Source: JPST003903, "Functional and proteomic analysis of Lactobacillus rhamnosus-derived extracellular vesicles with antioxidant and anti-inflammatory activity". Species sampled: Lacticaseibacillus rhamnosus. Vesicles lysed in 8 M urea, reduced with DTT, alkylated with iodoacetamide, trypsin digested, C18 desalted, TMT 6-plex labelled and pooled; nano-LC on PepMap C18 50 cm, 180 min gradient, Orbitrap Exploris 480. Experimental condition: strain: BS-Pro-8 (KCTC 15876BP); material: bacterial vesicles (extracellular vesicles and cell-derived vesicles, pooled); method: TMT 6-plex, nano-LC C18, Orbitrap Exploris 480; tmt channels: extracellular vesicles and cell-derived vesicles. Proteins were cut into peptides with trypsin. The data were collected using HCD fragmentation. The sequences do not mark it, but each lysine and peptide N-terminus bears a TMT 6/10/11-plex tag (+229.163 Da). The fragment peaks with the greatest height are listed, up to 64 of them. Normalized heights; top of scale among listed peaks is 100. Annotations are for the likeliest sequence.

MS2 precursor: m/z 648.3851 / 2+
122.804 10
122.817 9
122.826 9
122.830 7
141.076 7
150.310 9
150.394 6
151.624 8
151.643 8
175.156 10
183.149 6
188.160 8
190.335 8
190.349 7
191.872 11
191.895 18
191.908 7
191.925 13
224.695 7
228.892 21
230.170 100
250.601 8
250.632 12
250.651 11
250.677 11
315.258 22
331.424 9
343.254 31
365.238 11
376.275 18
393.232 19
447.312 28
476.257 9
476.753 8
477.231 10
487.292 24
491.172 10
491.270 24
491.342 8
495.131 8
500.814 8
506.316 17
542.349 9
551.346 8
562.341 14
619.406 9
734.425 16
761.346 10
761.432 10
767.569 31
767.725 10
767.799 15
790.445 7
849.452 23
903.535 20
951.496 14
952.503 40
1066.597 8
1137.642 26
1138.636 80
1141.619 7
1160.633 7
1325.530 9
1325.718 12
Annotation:
230.17,tag ion
447.31,y2
849.45,b5
903.54,y6
393.23,b1
376.28,y1
506.32,b2
734.43,b4
562.34,y3
365.24,a1
619.41,b3
790.45,y5
Interpretation: YLLDDAK - 99%
Modified residues: only the fixed ones | Mass error: +1.4 ppm | Backbone bonds with an ion: 6 of 6